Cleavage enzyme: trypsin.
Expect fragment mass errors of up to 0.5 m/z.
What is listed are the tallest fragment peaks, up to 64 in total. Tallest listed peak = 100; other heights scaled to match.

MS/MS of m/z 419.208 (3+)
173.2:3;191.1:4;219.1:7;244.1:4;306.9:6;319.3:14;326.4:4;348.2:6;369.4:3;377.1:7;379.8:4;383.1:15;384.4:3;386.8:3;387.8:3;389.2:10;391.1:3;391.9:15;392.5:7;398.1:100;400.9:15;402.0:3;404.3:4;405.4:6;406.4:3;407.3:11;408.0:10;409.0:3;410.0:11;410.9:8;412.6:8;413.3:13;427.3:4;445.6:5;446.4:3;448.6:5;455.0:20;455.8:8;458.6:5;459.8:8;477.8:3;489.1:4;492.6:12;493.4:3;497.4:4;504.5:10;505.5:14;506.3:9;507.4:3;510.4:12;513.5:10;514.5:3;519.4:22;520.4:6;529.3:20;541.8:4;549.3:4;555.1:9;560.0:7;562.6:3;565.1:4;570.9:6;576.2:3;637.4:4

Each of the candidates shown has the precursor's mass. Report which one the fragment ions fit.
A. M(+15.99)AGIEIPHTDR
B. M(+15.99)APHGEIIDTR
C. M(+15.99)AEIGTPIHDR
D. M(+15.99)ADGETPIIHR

Result: C, M(+15.99)AEIGTPIHDR. b and y ions matched: 6 for A, 8 for B, 10 for C and 5 for D.

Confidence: 0.99
Matched peaks: 427.3 y3 | 637.4 y5 | 319.3 y5(2+) | 398.1 y7(2+) | 455.0 y8(2+) | 519.4 y9(2+) | 555.1 y10(2+) | 219.1 b2 | 348.2 b3 | 510.4 y9-H2O(2+) | 191.1 a2 | 413.3 precursor-H2O(3+)